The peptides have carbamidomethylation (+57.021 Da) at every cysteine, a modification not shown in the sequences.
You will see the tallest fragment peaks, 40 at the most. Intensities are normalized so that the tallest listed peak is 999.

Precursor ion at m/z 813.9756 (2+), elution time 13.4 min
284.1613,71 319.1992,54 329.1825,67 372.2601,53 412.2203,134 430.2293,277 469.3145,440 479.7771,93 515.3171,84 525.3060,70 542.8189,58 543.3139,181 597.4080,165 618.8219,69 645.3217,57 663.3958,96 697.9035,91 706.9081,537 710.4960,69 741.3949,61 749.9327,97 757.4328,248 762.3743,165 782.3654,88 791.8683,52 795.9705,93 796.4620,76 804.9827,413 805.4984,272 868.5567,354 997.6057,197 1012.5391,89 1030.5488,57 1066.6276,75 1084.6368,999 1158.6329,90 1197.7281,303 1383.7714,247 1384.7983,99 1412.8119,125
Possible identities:
* LTSQISEGTLKPKPK (very strong, 99%)
Precursor mass error: +0.9 ppm
Matched intensity: 75%
Backbone bonds with an ion: 12 of 14
Organism: Myxococcus xanthus
Neutral mass: 1625.937 Da
Peak identities: 284.1613 -> b3-H2O | 329.1825 -> int(SQI) | 372.2601 -> y3 | 412.2203 -> b4-H2O | 430.2293 -> b4 | 469.3145 -> y4 | 515.3171 -> a5 | 525.3060 -> b5-H2O | 542.8189 -> y10²⁺ | 543.3139 -> b5 | 597.4080 -> y5 | 663.3958 -> y12²⁺ | 697.9035 -> y13-H2O²⁺ | 706.9081 -> y13²⁺ | 710.4960 -> y6 | 757.4328 -> y14²⁺ | 868.5567 -> y8 | 997.6057 -> y9 | 1012.5391 -> b10-H2O | 1030.5488 -> b10 | 1066.6276 -> y10-H2O | 1084.6368 -> y10 | 1158.6329 -> b11 | 1197.7281 -> y11 | 1383.7714 -> b13 | 1412.8119 -> y13

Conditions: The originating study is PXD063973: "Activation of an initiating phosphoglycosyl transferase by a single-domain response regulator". This sample is of Myxococcus xanthus DK 1622 origin. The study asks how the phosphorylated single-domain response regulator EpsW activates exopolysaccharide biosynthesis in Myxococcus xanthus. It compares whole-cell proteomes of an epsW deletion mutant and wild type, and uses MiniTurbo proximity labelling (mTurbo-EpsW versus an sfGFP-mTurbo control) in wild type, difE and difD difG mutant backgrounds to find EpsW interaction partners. Experimental condition: strain: DK1622 background; material: cells. Digestion of the proteins employed trypsin. Precursors were fragmented using HCD; instrument: Orbitrap Exploris 480.